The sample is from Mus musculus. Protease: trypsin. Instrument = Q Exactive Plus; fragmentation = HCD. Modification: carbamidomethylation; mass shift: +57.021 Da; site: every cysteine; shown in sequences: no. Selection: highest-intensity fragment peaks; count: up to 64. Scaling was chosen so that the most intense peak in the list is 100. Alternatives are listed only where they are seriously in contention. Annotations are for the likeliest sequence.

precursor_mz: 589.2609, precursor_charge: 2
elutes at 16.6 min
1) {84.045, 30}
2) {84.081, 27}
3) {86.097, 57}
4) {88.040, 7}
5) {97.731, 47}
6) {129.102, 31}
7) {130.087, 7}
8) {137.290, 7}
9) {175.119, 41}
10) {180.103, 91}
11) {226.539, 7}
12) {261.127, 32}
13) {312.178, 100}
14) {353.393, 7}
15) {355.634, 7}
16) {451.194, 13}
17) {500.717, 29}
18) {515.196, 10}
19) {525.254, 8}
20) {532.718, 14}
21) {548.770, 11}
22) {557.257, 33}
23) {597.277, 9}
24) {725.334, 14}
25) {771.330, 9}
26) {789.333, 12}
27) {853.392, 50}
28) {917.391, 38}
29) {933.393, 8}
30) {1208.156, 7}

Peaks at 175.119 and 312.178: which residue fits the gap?
The gap is 137.059, which matches histidine (H), residue mass 137.059.

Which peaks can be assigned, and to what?
175.119 (y1) | 312.178 (y2) | 789.333 (y6) | 917.391 (y7) | 532.718 (y8²⁺) | 261.127 (b2) | 597.277 (y5-CH4SO) | 725.334 (y6-CH4SO) | 853.392 (y7-CH4SO) | 500.717 (y8-CH4SO²⁺) | 557.257 (precursor-CH4SO²⁺) | 84.045 (immonium Q-NH3) | 86.097 (immonium L/I) | 88.040 (immonium D)

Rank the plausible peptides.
{"IM[Oxidation]QQM[Oxidation]SDHR": "99%"}